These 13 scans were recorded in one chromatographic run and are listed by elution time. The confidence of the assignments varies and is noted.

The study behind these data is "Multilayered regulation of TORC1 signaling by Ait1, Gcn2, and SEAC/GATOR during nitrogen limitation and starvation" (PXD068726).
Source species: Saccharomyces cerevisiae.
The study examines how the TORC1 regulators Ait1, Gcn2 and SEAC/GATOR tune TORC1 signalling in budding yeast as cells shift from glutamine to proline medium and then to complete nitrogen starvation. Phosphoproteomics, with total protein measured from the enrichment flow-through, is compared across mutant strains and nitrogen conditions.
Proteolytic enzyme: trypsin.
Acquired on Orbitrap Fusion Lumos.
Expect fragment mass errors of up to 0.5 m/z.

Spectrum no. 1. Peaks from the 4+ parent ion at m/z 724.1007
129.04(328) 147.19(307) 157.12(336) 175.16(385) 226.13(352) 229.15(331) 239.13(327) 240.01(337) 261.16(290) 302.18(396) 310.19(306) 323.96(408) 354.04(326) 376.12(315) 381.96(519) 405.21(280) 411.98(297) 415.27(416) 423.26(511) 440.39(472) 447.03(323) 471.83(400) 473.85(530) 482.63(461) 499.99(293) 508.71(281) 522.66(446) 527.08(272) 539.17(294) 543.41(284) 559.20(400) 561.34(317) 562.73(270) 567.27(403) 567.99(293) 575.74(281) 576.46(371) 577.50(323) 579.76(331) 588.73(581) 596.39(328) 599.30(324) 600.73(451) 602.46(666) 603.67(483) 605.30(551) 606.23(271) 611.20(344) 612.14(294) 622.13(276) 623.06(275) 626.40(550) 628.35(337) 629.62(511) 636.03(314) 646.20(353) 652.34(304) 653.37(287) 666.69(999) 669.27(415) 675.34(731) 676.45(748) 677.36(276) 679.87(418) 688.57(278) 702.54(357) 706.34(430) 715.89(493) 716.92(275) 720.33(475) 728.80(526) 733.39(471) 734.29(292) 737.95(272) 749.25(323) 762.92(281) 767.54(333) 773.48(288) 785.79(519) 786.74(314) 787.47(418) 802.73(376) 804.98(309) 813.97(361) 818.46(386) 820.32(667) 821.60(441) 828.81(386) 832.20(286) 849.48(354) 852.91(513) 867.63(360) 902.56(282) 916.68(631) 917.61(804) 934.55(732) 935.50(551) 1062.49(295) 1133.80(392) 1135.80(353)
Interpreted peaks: 147.19 is y1+, 175.16 is a2+, 559.20 is y4+, 646.20 is y5+, 688.57 is b13-H3PO4++ or b20-H3PO4+++, 733.39 is y6+, 734.29 is y6+ iso1, 820.32 is y7+, 832.20 is b16-H3PO4++, 934.55 is y8+, 935.50 is y8+ iso1, 1062.49 is y9+ or b9+
Putative IDs:
* TTHT[Phospho]PNRSSPLSNVTSAQNSSSQQRK (0.45)
* T[Phospho]THTPNRSSPLSNVTSAQNSSSQQRK (0.20)
* TTHTPNRSS[Phospho]PLSNVTSAQNSSSQQRK (0.15)
* TT[Phospho]HTPNRSSPLSNVTSAQNSSSQQRK (0.10)
The doubt is over which residue is modified.

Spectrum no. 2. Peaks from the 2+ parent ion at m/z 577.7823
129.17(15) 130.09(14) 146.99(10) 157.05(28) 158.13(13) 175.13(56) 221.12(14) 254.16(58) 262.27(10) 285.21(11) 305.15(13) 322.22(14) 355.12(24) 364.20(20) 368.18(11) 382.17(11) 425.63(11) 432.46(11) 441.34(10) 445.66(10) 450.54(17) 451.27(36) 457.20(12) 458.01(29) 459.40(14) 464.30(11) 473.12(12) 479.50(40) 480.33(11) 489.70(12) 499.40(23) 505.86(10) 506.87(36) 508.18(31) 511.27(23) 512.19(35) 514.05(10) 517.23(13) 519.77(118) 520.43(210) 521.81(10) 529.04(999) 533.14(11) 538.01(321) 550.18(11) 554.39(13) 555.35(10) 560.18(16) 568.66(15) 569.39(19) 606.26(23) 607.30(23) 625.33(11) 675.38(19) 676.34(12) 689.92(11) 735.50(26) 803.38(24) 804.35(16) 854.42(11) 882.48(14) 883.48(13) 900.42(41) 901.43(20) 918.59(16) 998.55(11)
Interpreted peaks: no ion series assigned
Putative IDs: unknown

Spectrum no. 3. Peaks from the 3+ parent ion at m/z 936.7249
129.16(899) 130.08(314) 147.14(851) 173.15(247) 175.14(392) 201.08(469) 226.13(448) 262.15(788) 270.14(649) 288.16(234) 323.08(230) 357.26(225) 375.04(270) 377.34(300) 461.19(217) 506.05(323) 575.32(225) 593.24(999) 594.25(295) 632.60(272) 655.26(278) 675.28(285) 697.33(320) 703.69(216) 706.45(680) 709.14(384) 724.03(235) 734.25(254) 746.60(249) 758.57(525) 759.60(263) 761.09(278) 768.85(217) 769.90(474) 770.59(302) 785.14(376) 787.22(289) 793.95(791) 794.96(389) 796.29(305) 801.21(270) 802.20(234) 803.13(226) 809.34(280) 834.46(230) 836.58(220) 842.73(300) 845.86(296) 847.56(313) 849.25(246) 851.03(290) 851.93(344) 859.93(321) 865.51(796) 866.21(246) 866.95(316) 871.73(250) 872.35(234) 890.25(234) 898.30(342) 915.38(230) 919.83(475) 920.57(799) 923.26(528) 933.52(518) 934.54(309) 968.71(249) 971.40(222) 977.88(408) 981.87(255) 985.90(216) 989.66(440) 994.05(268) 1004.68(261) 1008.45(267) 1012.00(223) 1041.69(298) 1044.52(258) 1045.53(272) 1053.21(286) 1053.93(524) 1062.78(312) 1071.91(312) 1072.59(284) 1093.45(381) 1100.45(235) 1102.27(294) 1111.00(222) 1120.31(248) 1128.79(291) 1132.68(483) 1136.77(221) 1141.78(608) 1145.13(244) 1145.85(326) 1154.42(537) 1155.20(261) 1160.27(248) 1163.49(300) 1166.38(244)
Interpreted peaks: 129.16 is y1-H2O+, 147.14 is y1+, 175.14 is b2+, 262.15 is y2+, 270.14 is b3-H2O+, 288.16 is b3+, 377.34 is y3+, 593.24 is y5+, 594.25 is y5+ iso1, 706.45 is y6+, 834.46 is y7+, 842.73 is y15++, 872.35 is b8+, 933.52 is y8+, 934.54 is y8+ iso1
Putative IDs:
* SSISNTS[Phospho]DHDGANRAS[Phospho]DVKISEDDK (0.35)
* SSISNT[Phospho]SDHDGANRAS[Phospho]DVKISEDDK (0.30)
* SSIS[Phospho]NTSDHDGANRAS[Phospho]DVKISEDDK (0.20)
The doubt is over which residue is modified.

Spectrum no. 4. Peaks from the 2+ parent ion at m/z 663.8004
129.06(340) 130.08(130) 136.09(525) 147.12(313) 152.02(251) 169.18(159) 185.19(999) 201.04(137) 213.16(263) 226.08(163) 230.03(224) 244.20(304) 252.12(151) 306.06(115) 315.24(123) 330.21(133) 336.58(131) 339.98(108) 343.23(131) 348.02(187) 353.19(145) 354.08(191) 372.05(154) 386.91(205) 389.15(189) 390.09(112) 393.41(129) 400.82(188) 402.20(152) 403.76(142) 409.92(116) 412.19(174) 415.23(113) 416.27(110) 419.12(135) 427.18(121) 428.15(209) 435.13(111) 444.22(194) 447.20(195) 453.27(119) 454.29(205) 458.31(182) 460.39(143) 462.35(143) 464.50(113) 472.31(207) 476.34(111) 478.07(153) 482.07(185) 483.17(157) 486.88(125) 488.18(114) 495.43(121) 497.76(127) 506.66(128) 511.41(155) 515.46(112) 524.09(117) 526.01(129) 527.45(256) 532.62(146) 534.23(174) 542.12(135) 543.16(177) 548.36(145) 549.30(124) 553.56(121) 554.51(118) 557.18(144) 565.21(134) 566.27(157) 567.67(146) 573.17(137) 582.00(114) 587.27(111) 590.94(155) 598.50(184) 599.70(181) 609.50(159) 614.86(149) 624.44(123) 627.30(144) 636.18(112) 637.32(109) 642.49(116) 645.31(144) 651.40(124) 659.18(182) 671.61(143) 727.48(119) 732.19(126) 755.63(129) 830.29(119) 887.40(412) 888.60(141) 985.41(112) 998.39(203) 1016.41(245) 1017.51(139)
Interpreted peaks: 129.06 is y1-H2O+, 147.12 is y1+, 185.19 is a2+, 213.16 is b2+, 244.20 is y2+, 343.23 is y3+, 458.31 is a5+, 587.27 is b6+, 830.29 is y8-H3PO4+, 887.40 is y9-H3PO4+, 985.41 is y9+ or b10-H3PO4+, 1016.41 is y10-H3PO4+, 1017.51 is y10-H3PO4+ iso1
Putative IDs:
* LVEGSTDDS[Phospho]VPK (0.95)

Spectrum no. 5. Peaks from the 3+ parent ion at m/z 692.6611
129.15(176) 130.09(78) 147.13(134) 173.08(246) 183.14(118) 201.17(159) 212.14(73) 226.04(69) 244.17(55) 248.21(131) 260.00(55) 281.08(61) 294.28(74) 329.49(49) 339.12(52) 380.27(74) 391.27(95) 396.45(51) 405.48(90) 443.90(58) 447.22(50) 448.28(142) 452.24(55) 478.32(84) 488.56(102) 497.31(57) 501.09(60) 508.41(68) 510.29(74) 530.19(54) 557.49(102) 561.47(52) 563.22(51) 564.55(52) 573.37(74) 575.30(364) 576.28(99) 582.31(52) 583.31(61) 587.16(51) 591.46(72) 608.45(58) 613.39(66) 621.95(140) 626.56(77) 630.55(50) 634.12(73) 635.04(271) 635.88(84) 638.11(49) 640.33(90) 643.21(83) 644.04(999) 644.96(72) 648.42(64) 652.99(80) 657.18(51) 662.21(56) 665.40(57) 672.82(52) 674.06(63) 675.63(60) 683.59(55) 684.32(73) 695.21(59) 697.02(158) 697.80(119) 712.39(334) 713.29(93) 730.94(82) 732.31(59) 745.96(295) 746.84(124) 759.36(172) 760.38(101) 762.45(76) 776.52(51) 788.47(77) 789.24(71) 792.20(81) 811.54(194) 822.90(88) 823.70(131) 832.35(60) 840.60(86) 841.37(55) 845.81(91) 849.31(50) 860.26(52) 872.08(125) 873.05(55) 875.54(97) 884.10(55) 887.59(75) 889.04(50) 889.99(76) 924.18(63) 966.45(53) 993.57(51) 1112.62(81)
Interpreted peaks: 129.15 is y1-H2O+, 147.13 is y1+, 173.08 is a2+, 183.14 is b2-H2O+, 201.17 is b2+, 248.21 is y2+, 448.28 is y4+, 508.41 is y9++, 563.22 is y5+, 640.33 is y11++, 644.04 is b17+++, 648.42 is y12-H3PO4++, 697.02 is y13-H3PO4++, 745.96 is y13++, 759.36 is y7+, 760.38 is y7+ iso1, 762.45 is y14-H3PO4++, 811.54 is y14++, 887.59 is y8+, 1112.62 is y10+
Putative IDs:
* LSSS[Phospho]MPNS[Phospho]PKKPVDSLTK (0.50)
* LSS[Phospho]SMPNS[Phospho]PKKPVDSLTK (0.25)
* LS[Phospho]SSMPNS[Phospho]PKKPVDSLTK (0.20)
The doubt is over which residue is modified.

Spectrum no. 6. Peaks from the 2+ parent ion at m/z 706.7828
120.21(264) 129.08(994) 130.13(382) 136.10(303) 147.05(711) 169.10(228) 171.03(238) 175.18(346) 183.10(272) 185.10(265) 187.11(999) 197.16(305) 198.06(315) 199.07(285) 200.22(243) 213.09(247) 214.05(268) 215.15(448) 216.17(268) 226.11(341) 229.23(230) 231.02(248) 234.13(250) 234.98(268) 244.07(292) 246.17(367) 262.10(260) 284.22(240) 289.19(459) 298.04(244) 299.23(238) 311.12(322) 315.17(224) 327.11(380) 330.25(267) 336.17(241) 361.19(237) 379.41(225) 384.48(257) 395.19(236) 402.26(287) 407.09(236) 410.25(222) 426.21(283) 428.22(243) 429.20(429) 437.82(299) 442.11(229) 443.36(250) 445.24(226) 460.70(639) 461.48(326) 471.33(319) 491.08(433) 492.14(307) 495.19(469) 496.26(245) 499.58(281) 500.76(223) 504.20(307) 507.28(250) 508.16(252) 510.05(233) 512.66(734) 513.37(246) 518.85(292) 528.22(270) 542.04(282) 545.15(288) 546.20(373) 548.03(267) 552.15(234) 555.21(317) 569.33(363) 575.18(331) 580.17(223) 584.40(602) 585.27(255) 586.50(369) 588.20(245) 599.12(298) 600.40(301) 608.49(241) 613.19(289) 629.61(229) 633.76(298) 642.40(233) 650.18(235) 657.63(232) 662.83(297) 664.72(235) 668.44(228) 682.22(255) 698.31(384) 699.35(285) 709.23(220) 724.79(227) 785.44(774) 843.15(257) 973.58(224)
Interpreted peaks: 175.18 is y1+, 244.07 is b3-H3PO4+, 289.19 is y2+, 402.26 is y3+, 429.20 is b4+, 471.33 is y4-H3PO4+, 569.33 is y4+, 584.40 is y5-H3PO4+, 585.27 is y5-H3PO4+ iso1, 682.22 is y5+, 785.44 is y7-H3PO4+, 973.58 is y9-H3PO4+
Putative IDs:
* SS[Phospho]SSTSNLS[Phospho]LNR (0.35)
* S[Phospho]SSSTSNLS[Phospho]LNR (0.30)
* SSS[Phospho]STSNLS[Phospho]LNR (0.20)
* SSSS[Phospho]TSNLS[Phospho]LNR (0.15)
The doubt is over which residue is modified.

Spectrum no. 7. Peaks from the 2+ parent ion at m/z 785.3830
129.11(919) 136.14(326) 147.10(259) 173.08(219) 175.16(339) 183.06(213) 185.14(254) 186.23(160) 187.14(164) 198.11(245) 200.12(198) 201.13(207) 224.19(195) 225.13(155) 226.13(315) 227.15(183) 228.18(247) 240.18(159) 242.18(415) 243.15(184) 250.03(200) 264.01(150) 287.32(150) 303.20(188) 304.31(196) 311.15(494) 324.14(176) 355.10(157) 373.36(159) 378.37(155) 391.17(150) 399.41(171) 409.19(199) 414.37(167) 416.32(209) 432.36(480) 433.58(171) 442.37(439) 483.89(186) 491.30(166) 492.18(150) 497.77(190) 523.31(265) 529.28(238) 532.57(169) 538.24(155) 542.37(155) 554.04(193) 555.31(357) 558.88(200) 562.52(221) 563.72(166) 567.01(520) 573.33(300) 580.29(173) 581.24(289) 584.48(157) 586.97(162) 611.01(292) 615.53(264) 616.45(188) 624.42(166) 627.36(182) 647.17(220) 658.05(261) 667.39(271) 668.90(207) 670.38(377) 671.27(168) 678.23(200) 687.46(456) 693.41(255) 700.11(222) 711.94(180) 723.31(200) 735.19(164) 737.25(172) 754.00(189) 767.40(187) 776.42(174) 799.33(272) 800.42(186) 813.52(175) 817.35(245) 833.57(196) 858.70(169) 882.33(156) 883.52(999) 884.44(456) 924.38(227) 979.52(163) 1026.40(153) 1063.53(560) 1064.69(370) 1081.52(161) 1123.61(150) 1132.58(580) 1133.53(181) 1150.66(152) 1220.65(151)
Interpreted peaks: 175.16 is y1+, 224.19 is b2-H2O+, 242.18 is b2+, 303.20 is y2+, 311.15 is b3-H3PO4+, 391.17 is b3-H2O+, 409.19 is b3+, 416.32 is y3+, 442.37 is y7++, 529.28 is y4+, 670.38 is b5-NH3+, 671.27 is b5-NH3+ iso1, 687.46 is b5+, 767.40 is b6-NH3+, 776.42 is p-H2O++, 883.52 is y7+, 884.44 is y7+ iso1, 1063.53 is y9-H3PO4+
Putative IDs:
* IKS[Phospho]PT[Phospho]PQEILQR (0.99)

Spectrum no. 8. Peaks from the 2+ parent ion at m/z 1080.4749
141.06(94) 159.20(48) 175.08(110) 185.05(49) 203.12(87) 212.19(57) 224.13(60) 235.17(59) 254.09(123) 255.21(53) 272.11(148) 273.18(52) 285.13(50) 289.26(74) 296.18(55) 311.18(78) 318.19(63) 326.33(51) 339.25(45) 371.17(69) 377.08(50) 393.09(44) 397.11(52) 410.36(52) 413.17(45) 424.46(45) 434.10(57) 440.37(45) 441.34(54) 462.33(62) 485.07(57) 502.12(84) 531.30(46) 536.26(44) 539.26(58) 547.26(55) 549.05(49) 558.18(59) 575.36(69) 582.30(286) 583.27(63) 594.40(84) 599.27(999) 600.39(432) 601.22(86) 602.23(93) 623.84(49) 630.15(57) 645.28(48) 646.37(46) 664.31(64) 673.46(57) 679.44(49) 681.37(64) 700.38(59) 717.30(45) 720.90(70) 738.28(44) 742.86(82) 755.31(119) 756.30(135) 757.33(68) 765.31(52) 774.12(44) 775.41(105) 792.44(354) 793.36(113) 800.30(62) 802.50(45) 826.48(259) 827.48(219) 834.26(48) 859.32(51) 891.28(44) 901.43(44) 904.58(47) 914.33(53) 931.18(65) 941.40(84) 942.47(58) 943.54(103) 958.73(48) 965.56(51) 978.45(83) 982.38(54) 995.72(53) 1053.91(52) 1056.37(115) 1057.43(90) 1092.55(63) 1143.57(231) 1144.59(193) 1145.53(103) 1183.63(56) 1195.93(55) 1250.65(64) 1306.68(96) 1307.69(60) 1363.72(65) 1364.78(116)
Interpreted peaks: 175.08 is y1+ or a2+, 185.05 is b2-H2O+, 203.12 is b2+, 272.11 is b3-H2O+ or y2-NH3+, 289.26 is y2+, 502.12 is y4+, 582.30 is y5-NH3+, 583.27 is y5-NH3+ iso1, 599.27 is y5+, 600.39 is y5+ iso1, 602.23 is a7+, 681.37 is y6-NH3+, 755.31 is y7+, 756.30 is b9-H3PO4+, 757.33 is b9-H3PO4+ iso1, 826.48 is y8+, 941.40 is y9+, 942.47 is y9+ iso1, 1056.37 is y10+, 1057.43 is y10+ iso1, 1143.57 is y11+, 1144.59 is y11+ iso1, 1306.68 is y12+, 1307.69 is y12+ iso1
Putative IDs:
* TTSVSGPS[Phospho]GYSDDAGVPNVNR (0.55)
* TTS[Phospho]VSGPSGYSDDAGVPNVNR (0.20)
* TTSVS[Phospho]GPSGYSDDAGVPNVNR (0.15)
The doubt is over which residue is modified.

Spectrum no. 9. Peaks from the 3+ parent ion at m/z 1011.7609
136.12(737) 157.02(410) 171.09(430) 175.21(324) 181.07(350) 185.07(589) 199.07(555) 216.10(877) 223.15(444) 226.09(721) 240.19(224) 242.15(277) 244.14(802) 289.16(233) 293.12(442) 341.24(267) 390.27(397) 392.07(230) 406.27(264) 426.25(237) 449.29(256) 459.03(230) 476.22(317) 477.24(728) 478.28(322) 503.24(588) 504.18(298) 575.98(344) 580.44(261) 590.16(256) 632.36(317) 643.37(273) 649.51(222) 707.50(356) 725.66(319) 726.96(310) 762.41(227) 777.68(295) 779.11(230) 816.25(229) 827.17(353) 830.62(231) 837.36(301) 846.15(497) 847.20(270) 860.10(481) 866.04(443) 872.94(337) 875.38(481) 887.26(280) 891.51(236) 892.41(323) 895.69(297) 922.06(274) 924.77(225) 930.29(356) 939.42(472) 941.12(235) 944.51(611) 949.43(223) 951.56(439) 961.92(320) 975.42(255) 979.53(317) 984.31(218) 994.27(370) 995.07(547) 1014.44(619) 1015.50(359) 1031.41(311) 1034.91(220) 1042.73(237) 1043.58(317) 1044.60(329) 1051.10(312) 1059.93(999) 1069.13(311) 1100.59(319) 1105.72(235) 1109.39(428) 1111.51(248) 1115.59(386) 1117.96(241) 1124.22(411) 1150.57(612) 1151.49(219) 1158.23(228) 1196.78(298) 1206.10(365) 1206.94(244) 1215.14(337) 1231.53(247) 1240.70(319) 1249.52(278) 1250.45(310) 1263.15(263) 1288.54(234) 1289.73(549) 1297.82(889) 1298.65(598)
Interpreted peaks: 136.12 is immonium Y, 175.21 is y1+, 216.10 is a2+, 244.14 is b2+, 289.16 is y2+, 341.24 is b3+, 390.27 is y3+, 503.24 is y4+, 632.36 is y5+, 816.25 is b7-NH3+, 875.38 is y7+, 895.69 is y15-H3PO4++, 944.51 is y15++ or y8-H3PO4+, 979.53 is p-H3PO4+++, 1031.41 is y9-H3PO4+ or b18-H3PO4++, 1111.51 is y9-H2O+, 1249.52 is y10-NH3+
Putative IDs:
* NEPSYELQNAHS[Phospho]GLFHSS[Phospho]NEELTNR (0.50)
* NEPSYELQNAHS[Phospho]GLFHS[Phospho]SNEELTNR (0.25)
* NEPSYELQNAHSGLFHS[Phospho]S[Phospho]NEELTNR (0.20)
The doubt is over which residue is modified.

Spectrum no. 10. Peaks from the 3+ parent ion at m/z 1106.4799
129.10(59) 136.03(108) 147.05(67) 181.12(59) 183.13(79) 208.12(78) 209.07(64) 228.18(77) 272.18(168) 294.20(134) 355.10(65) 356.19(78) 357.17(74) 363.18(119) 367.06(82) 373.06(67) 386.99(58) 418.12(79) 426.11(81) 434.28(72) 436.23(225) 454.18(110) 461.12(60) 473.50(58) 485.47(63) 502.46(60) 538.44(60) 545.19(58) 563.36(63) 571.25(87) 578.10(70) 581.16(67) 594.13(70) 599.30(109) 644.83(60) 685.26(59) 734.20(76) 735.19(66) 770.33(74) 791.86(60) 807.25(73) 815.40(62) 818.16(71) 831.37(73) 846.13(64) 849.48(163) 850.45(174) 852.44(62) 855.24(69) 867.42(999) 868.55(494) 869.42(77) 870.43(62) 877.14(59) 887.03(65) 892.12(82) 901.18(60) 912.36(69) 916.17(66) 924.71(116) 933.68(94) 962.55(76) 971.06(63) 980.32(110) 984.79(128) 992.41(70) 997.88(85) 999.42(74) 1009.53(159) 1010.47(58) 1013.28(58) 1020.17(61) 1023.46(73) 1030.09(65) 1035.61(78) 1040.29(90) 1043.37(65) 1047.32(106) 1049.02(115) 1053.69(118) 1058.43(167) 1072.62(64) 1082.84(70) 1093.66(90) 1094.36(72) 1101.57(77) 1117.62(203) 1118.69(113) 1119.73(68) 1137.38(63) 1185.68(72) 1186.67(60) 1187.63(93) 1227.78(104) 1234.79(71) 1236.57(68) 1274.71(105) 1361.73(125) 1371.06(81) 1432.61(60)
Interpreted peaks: 136.03 is immonium Y, 208.12 is b2-H2O+, 272.18 is y2+, 367.06 is b4-NH3+, 454.18 is b5-NH3+, 770.33 is y7+, 815.40 is b7+, 849.48 is y8-H2O+, 867.42 is y8+, 868.55 is y8+ iso1, 912.36 is b8-H2O+, 933.68 is y18-H3PO4++, 962.55 is y9-H2O+, 980.32 is y9+, 997.88 is y26+++, 1043.37 is b18++, 1117.62 is y10+, 1118.69 is y10+ iso1, 1274.71 is b22++
Putative IDs:
* QPTGSYT[Phospho]DNFYGS[Phospho]PSSVHDHLPPSQSVPR (0.20)
* QPTGSY[Phospho]TDNFYGS[Phospho]PSSVHDHLPPSQSVPR (0.20)
* QPTGS[Phospho]YTDNFYGS[Phospho]PSSVHDHLPPSQSVPR (0.10)
* QPTGSYTDNFY[Phospho]GS[Phospho]PSSVHDHLPPSQSVPR (0.10)
The doubt is over which residue is modified.

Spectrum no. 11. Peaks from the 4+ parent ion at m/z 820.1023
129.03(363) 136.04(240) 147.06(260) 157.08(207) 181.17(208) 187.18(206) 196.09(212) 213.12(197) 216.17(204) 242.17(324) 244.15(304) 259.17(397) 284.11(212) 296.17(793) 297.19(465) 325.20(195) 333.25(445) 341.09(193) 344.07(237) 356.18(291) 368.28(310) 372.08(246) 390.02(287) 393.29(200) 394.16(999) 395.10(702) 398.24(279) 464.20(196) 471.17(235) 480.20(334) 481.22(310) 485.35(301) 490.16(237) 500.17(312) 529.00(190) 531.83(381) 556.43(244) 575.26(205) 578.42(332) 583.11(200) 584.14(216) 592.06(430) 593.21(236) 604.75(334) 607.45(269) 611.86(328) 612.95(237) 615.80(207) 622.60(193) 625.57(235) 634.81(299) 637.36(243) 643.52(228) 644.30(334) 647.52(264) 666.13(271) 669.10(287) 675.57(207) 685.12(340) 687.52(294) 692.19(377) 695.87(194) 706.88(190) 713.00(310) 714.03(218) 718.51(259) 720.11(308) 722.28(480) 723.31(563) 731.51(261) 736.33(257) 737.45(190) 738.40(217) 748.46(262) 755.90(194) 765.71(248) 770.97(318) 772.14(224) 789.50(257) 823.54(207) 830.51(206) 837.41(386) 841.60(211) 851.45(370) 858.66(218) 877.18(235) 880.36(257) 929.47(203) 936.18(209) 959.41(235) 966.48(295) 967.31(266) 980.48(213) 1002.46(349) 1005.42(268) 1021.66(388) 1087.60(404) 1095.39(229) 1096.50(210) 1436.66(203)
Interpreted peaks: 129.03 is y1-H2O+, 147.06 is y1+, 333.25 is y3+, 356.18 is b3-H2O+, 480.20 is y4+, 575.26 is y5-H2O+, 722.28 is y6+, 738.40 is b13++, 837.41 is y7+, 966.48 is y8+ or y16++, 1095.39 is y9+
Putative IDs:
* EMLQANAM[Oxidation]GLRDEEAPS[Phospho]ENEEDELFGEK (0.65)
* EM[Oxidation]LQANAMGLRDEEAPS[Phospho]ENEEDELFGEK (0.25)
The doubt is over which residue is modified.

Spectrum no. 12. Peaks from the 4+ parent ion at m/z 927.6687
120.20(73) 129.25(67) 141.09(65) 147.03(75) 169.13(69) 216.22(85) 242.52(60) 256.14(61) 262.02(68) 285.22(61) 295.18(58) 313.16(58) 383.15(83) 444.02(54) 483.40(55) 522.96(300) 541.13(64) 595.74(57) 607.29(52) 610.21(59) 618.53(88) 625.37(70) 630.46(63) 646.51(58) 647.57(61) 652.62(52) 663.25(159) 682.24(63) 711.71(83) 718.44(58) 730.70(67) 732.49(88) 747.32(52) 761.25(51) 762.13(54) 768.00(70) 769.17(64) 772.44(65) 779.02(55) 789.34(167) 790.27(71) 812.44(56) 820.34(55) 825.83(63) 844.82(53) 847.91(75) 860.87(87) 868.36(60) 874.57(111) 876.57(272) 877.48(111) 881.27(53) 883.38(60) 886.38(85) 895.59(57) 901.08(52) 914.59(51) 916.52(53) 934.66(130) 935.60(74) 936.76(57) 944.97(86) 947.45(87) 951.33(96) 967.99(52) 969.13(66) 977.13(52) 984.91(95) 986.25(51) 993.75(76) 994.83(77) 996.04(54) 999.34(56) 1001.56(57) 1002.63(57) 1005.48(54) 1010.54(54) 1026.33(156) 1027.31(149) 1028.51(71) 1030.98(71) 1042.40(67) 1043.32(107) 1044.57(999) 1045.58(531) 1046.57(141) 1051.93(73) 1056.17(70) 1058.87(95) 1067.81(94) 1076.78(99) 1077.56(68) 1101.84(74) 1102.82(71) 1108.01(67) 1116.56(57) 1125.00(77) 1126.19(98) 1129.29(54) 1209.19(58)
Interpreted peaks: 120.20 is immonium F, 147.03 is y1+, 216.22 is b2+, 285.22 is b3-H3PO4+, 383.15 is b3+, 522.96 is y11++, 732.49 is y7+, 761.25 is b7-H3PO4+, 768.00 is b14-H3PO4++, 789.34 is y8+, 790.27 is y8+ iso1, 844.82 is b16-H3PO4++, 860.87 is y17++, 876.57 is y9+, 877.48 is y9+ iso1, 895.59 is b17-H3PO4++, 947.45 is y10+, 1026.33 is b9-NH3+, 1043.32 is b9+, 1044.57 is y11+, 1045.58 is y11+ iso1, 1051.93 is b19++
Putative IDs:
* TNS[Phospho]PPTT[Phospho]PSKDEC[Carbamidomethyl]GPGTTNFITSIPASGPTNTATK (0.55)
* TNS[Phospho]PPT[Phospho]TPSKDEC[Carbamidomethyl]GPGTTNFITSIPASGPTNTATK (0.15)
* TNS[Phospho]PPTTPS[Phospho]KDEC[Carbamidomethyl]GPGTTNFITSIPASGPTNTATK (0.10)
The doubt is over which residue is modified.

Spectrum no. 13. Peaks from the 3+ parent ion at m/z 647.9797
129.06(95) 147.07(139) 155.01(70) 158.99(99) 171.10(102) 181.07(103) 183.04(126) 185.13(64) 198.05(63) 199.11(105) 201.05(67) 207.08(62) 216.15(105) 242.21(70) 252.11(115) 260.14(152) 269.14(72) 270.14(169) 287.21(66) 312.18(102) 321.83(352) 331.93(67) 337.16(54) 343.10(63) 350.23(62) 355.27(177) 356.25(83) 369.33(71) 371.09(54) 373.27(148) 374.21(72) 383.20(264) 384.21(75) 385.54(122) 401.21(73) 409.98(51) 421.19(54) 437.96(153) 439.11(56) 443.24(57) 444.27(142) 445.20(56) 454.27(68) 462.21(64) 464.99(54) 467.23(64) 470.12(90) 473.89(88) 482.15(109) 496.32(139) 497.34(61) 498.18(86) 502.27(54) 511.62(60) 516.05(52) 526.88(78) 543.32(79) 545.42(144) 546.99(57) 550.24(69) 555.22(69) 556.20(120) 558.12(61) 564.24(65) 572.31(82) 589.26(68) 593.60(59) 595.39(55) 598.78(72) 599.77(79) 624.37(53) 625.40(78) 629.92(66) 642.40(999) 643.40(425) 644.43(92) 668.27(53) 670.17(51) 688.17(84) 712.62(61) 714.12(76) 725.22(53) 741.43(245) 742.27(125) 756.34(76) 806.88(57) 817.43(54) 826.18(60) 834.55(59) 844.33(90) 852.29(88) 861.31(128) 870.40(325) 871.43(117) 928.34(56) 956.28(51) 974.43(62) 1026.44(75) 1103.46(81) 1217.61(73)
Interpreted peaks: 129.06 is y1-H2O+, 147.07 is y1+, 158.99 is b2+, 260.14 is y2+, 269.14 is b3-H2O+, 270.14 is b3-NH3+, 287.21 is b3+, 321.83 is y6++, 355.27 is y3-H2O+, 373.27 is y3+, 443.24 is b5-H3PO4+, 444.27 is y4+, 445.20 is y4+ iso1, 545.42 is y5+, 558.12 is b6-H3PO4+, 624.37 is y6-H2O+, 642.40 is y6+, 643.40 is y6+ iso1, 725.22 is b7-H2O+, 741.43 is y7+, 742.27 is y7+ iso1, 861.31 is b9-H3PO4+, 870.40 is y8+, 871.43 is y8+ iso1, 974.43 is b10-H3PO4+, 1103.46 is b11-H3PO4+
Putative IDs:
* ASQSS[Phospho]DSESIEVPTAILK (0.30)
* ASQSSDSES[Phospho]IEVPTAILK (0.30)
* ASQSSDS[Phospho]ESIEVPTAILK (0.25)
* ASQS[Phospho]SDSESIEVPTAILK (0.15)
The doubt is over which residue is modified.